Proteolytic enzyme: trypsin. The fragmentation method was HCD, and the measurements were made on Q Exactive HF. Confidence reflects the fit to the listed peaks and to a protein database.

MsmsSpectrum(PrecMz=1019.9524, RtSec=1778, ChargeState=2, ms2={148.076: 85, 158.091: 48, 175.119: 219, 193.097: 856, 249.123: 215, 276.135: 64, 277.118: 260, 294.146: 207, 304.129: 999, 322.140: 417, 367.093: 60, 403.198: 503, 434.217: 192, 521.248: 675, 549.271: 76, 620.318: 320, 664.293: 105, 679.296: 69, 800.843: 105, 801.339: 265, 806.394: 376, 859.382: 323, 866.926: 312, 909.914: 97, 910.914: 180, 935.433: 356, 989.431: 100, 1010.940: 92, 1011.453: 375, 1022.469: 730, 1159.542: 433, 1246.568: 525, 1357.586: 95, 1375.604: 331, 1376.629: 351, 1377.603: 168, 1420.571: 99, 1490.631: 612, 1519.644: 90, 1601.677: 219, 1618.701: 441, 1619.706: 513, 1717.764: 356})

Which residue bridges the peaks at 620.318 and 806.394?
The gap equals 186.076 and corresponds to tryptophan (W), which has a residue mass of 186.079.

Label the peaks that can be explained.
175.12 is y1 +R, 434.22 is y3 +C(+57.02)V, 521.25 is y4 +S, 620.32 is y5 +V, 806.39 is y6 +W, 935.43 is y7 +E, 1022.47 is y8 +S, 1159.54 is y9 +H, 1246.57 is y10 +S, 1375.60 is y11 +E, 1490.63 is y12 +D, 1618.70 is y13 +Q, 1717.76 is y14 +V, 859.38 is y14++, 909.91 is y15++ +T, 322.14 is b2 +(+57.02)-YT, 549.27 is b4 +VQ, 664.29 is b5 +D, 158.09 is y1-NH3, 1357.59 is y11-H2O, 679.30 is y11-H2O++, 1601.68 is y13-NH3, 800.84 is y13-H2O++, 801.34 is y13-NH3++, 304.13 is b2-H2O, 403.20 is b3-H2O, 193.10 is a1, 294.15 is a2, 1010.94 is parent-H2O++, 1619.71 is y13 isotope

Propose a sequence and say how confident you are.
* (+57.02)-YTVQDESHSEWVSC(+57.02)VR - 0.85
* other - 0.15

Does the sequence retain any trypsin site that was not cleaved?
No missed cleavages.

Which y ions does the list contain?
y1, y3, y4, y5, y6, y7, y8, y9, y10, y11, y12, y13, y14 and y15.

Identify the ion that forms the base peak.
Peak at m/z 304.129, assigned b2-H2O: the first 2 residues (YT), charge 1+ after loss of water.